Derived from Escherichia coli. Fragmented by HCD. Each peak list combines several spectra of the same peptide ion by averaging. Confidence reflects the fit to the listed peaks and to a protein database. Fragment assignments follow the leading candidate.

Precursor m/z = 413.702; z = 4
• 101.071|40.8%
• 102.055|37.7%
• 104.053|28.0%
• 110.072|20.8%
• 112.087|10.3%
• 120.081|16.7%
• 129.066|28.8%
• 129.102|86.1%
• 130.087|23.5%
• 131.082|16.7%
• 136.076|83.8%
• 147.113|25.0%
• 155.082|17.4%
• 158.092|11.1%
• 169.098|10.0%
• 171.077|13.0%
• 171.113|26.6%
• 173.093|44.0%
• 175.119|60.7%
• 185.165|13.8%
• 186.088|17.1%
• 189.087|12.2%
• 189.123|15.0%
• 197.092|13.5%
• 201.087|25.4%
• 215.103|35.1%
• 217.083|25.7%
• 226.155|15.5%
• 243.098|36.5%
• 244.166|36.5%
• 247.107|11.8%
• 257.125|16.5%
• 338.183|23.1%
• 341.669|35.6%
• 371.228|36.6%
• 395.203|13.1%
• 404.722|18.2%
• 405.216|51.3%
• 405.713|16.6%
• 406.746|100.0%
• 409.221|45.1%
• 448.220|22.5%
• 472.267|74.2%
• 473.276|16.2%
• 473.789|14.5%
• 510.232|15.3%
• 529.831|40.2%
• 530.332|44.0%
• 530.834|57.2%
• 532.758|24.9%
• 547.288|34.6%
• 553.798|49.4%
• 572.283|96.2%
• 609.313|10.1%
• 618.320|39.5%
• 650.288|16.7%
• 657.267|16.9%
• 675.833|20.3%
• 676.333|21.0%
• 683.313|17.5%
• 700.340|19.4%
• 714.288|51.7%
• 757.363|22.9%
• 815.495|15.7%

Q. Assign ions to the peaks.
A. 175.119 is y_1 +R; 371.228 is y_7²⁺; 406.746 is y_8²⁺ +A; 472.267 is y_9²⁺ +M; 553.798 is y_10²⁺ +Y; 618.320 is y_11²⁺ +E; 675.833 is y_12²⁺ +D; 201.087 is b_2 +AE; 158.092 is y_1-NH3; 609.313 is y_11-H2O²⁺; 173.093 is a_2; 186.088 is int. AGG; 102.055 is E immonium; 104.053 is M immonium; 112.087 is R-NH3 immonium; 136.076 is Y immonium; 676.333 is y_12²⁺ 13C

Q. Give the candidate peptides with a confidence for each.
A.
1. AETDEYMAGGKRPAR (0.99)

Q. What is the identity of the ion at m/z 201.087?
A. m/z 201.087, ion b_2, the first 2 residues (AE), charge 1+.

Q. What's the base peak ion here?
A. The peak at m/z 406.746 is y_8²⁺: the last 8 residues (AGGKRPAR), charge 2+.

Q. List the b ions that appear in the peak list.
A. b2.